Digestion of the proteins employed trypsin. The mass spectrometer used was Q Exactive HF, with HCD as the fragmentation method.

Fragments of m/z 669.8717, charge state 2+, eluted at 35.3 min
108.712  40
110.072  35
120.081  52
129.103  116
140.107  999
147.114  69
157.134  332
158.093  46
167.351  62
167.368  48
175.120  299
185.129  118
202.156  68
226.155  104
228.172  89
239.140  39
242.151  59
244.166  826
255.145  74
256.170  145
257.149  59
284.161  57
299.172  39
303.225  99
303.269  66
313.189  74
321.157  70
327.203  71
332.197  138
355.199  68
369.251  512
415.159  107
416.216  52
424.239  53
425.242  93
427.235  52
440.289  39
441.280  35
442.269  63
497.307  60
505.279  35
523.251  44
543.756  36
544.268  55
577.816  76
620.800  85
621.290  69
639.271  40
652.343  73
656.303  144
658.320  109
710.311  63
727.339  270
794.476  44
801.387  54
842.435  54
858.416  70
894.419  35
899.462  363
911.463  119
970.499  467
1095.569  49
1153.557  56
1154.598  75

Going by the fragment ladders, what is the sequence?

With a charge of 2+, the precursor at m/z 669.8717 amounts to 1337.729 Da as a neutral molecule.

y ladder as read from the C-terminus, with water plus a proton (19.018) as the base:
y1 147.114: +128.096 = K
y2 244.166: +97.052 = P
y4 416.216: +172.050 = a gap that could be D + G
y5 544.268: +128.052 = Q
y6 658.320: +114.052 = N
y? 842.435: +184.115 = a gap that could be A + L/I
y? 899.462: +57.027 = G
y? 970.499: +71.037 = A
Last y ion to MH+: 368.24 = a gap of unknown composition

In the b series, reading runs from the N-terminus and begins at a proton (1.007):
b2 185.129: +184.122 = a gap that could be A + L/I
b? 369.251: +184.122 = a gap that could be A + L/I
b? 440.289: +71.038 = A
b? 497.307: +57.018 = G
b? 1095.569: +598.262 = a gap of unknown composition
Step from the last b ion to MH+ less water: 225.16 = a gap that could be K + P

That gives (184.122 Da)(184.122 Da)AG(184.115 Da)NQ(172.050 Da)PK; these steps do not settle the rest.

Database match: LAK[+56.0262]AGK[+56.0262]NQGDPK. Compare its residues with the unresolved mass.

184.122: LA, 184.121 by calculation
184.122: K[+56.0262], 184.121 by calculation
184.115: K[+56.0262], 184.121 by calculation
172.050: GD, 172.048 by calculation
Whole peptide: calculated 1337.730 Da, measured 1337.729.

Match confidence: 90%
Assigned peaks: 244.17 = y2+; 369.25 = b3+; 970.50 = y9+; 899.46 = y8+; 157.13 = a2+; 185.13 = b2+; 129.10 = y1-H2O+; 658.32 = y6+; 415.16 = internal-NQGD; 226.16 = y2-H2O+; 577.82 = y10++; 1154.60 = y10+; 313.19 = internal-K[+56.0262]AG; 327.20 = internal-AK[+56.0262]A; 147.11 = y1+; 497.31 = b5+; 242.15 = internal-GK[+56.0262]; 544.27 = y5+; 842.44 = y7+; 416.22 = y4+; 1095.57 = b10+; 440.29 = b4+; 299.17 = internal-K[+56.0262]N